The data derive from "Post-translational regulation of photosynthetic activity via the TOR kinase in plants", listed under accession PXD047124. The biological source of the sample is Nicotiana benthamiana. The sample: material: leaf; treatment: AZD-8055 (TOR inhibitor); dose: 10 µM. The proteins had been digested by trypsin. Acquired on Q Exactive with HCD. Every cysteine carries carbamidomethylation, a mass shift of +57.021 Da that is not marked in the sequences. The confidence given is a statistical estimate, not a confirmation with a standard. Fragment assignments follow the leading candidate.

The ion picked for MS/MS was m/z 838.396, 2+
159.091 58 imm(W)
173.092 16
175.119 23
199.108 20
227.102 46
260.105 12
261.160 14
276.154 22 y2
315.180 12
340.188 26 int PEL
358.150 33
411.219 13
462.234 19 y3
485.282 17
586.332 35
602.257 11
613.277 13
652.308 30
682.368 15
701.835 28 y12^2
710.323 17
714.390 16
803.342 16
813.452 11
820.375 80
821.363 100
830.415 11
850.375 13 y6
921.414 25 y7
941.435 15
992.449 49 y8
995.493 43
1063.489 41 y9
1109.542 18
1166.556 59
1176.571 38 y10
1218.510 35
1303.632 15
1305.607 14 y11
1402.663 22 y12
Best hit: WSPELAAACEVWKE
ID confidence: confident, 99%
Matched intensity: 32% | Cleavages seen: 9 of 13 | Termini: one end was not made by the enzyme